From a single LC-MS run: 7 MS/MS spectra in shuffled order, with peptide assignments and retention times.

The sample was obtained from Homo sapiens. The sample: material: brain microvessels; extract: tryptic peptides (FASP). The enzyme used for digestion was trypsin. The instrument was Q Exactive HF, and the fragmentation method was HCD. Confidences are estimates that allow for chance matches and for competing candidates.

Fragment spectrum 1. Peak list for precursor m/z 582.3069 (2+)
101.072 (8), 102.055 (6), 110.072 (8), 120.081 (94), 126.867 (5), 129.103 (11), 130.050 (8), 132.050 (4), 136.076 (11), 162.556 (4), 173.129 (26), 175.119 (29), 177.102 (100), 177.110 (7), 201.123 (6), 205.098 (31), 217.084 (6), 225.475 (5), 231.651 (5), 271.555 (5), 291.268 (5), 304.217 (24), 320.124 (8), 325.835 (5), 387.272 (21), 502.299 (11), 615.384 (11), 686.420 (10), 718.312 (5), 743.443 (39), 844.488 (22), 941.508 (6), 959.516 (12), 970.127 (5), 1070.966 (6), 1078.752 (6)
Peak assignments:
175.119	y1
387.272	y3
502.299	y4
615.384	y5
686.420	y6
743.443	y7
844.488	y8
959.516	y9
205.098	b2
320.124	b3
941.508	y9-H2O
177.102	a2
217.084	DT internal
120.081	Imm-F
Suggested sequence: GFDTGALDVIR (99%)
RT: 106.5 min

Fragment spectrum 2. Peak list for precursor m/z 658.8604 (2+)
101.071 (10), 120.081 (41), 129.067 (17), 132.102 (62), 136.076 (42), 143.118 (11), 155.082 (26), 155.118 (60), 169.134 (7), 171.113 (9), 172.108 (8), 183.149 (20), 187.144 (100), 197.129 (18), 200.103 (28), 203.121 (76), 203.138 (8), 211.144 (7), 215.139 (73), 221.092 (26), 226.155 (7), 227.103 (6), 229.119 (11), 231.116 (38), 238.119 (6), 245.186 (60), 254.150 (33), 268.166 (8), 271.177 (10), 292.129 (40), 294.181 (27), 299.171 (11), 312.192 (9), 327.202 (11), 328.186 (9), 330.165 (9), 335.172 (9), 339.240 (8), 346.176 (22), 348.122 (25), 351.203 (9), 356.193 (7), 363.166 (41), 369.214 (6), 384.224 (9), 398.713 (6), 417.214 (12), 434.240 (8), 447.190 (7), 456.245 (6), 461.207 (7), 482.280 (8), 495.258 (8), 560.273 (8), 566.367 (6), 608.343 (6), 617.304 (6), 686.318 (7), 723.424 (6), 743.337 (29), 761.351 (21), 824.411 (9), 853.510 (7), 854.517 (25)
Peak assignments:
132.102	y1
245.186	y2
231.116	b2
447.190	b4
560.273	b5
761.351	b8
686.318	b7-H2O
743.337	b8-H2O
203.121	a2
268.166	GPI internal
294.181	PIT-H2O internal
312.192	PIT internal
330.165	TDL internal
348.122	MTD internal
369.214	GPIT internal
461.207	MTDL internal
Suggested sequence: VMTDLGSGPITLL (99%)
RT: 164.0 min

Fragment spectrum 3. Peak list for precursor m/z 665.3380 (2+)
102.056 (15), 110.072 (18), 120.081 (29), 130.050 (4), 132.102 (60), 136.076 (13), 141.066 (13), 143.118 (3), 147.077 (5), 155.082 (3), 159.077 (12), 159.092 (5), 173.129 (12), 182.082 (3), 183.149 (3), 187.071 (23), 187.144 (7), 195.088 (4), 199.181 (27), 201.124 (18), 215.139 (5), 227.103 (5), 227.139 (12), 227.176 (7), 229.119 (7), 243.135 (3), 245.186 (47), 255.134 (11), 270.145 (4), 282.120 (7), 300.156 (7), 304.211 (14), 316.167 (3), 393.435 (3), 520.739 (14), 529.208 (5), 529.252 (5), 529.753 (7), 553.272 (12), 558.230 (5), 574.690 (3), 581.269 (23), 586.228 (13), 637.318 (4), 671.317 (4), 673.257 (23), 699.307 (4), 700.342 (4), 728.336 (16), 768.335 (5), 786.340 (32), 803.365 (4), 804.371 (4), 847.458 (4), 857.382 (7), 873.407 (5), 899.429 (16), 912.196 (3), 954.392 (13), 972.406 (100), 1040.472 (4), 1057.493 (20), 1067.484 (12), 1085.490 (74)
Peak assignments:
132.102	y1
245.186	y2
187.071	b2
300.156	b3
581.269	b6
728.336	b7
857.382	b8
972.406	b9
1085.490	b10
227.176	y2-H2O
954.392	b9-H2O
1067.484	b10-H2O
159.077	a2
553.272	a6
700.342	a7
1057.493	a10
173.129	LS-CO internal
195.088	GH internal
201.124	LS internal
215.139	EL-CO internal
229.119	DL internal
243.135	EL internal
282.120	SGH internal
529.208	HFED internal
102.056	Imm-E
110.072	Imm-H
120.081	Imm-F
Suggested sequence: GELSGHFEDLLL (99%)
RT: 151.3 min

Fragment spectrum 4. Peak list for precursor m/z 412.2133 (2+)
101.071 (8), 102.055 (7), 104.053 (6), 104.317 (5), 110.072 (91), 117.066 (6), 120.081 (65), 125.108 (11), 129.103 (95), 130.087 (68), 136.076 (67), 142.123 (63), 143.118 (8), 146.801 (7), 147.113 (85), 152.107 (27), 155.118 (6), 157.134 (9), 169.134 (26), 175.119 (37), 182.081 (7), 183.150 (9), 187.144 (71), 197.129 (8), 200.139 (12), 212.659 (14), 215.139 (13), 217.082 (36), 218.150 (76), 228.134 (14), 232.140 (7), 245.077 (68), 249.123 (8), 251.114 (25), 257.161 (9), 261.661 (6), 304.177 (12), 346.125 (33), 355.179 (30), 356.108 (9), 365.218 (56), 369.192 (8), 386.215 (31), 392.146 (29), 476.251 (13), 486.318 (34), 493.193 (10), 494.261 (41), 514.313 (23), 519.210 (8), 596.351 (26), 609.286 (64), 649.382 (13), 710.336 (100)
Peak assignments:
147.113	y1
218.150	y2
365.218	y3
494.261	y4
609.286	y5
710.336	y6
215.139	b2
129.103	y1-H2O
130.087	y1-NH3
200.139	y2-H2O
476.251	y4-H2O
197.129	b2-H2O
187.144	a2
217.082	TD internal
245.077	DE internal
346.125	TDE internal
392.146	DEF internal
493.193	TDEF internal
102.055	Imm-E
120.081	Imm-F
Suggested sequence: LTDEFAK (99%)
RT: 21.4 min

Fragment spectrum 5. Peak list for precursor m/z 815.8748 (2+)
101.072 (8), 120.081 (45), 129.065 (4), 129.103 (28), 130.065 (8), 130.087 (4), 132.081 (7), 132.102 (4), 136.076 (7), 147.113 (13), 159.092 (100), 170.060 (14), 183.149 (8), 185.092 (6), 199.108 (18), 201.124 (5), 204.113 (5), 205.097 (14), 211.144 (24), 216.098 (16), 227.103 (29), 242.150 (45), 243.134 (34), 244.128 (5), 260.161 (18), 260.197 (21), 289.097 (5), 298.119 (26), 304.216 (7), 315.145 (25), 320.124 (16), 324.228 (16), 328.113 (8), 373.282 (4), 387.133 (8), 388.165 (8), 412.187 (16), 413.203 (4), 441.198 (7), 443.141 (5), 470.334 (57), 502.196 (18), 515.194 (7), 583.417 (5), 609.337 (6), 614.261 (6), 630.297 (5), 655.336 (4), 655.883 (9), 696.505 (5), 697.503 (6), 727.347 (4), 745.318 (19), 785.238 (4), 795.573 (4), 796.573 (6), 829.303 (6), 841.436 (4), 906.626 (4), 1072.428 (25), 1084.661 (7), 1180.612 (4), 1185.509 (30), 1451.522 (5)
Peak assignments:
132.102	y1
260.161	y2
244.128	b2
630.297	b6
745.318	b7
1072.428	b10
1185.509	b11
242.150	y2-H2O
243.134	y2-NH3
227.103	b2-NH3
328.113	DPD internal
441.198	PDDI internal
443.141	DPDD internal
502.196	PTGMD internal
101.072	Imm-Q
159.092	Imm-W
Suggested sequence: KDPTGMDPDDIWQL (99%)
RT: 154.8 min

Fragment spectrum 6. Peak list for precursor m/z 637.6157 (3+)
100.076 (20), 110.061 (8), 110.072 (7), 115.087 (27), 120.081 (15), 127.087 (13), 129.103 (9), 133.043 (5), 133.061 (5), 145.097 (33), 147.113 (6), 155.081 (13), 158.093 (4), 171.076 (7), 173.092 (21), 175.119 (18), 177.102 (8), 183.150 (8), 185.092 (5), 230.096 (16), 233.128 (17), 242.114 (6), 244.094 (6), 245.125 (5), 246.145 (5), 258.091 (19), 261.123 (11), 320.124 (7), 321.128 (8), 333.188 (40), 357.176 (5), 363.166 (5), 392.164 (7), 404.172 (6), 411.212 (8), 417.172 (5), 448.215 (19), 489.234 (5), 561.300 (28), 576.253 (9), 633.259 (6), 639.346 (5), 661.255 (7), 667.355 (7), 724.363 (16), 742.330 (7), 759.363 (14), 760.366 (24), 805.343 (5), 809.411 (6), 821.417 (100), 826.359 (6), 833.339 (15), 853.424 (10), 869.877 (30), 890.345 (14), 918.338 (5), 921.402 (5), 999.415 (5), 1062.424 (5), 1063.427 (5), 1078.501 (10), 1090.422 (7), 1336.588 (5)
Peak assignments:
175.119	y1
333.188	y3
448.215	y4
561.300	y5
724.363	y6
821.417	y7
411.212	y7++
1078.501	y9
826.359	y13++
869.877	y14++
173.092	b2
576.253	b5
833.339	b7
417.172	b7++
1090.422	b9
158.093	y1-NH3
245.125	y2-NH3
155.081	b2-H2O
242.114	b3-H2O
145.097	a2
805.343	a7
1062.424	a9
230.096	PC(cam)-CO internal
233.128	PY-CO internal
258.091	PC(cam) internal
261.123	PY internal
404.172	SC(cam)R internal
489.234	PYID internal
133.043	Imm-C(cam)
1063.427	a9 iso1
Suggested sequence: ATSC(cam)RPC(cam)PC(cam)PYIDASR (99%)
RT: 25.8 min

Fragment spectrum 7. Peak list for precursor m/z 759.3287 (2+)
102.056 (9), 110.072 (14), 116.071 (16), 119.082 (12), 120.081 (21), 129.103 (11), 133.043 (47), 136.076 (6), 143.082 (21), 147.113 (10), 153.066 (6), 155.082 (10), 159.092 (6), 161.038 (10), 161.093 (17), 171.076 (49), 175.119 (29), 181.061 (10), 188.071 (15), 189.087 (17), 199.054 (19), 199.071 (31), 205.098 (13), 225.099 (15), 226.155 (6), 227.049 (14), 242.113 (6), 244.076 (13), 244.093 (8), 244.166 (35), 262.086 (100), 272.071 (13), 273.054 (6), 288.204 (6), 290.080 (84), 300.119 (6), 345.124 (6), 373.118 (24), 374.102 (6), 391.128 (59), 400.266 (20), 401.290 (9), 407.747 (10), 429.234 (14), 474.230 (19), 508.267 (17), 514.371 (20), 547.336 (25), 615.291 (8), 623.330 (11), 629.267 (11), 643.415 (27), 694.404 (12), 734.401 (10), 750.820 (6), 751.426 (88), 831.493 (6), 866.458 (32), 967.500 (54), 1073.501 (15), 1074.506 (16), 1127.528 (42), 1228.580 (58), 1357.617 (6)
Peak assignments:
147.113	y1
244.166	y2
400.266	y3
547.336	y4
694.404	y5
751.426	y6
866.458	y7
967.500	y8
1127.528	y9
1228.580	y10
1357.617	y11
290.080	b2
391.128	b3
129.103	y1-H2O
226.155	y2-H2O
734.401	y6-NH3
272.071	b2-H2O
373.118	b3-H2O
133.043	a1
262.086	a2
750.820	p-NH3++
205.098	GF internal
508.267	GFFR internal
102.056	Imm-E
120.081	Imm-F
Suggested sequence: C(cam)ETC(cam)TDGFFRPK (99%)
RT: 32.0 min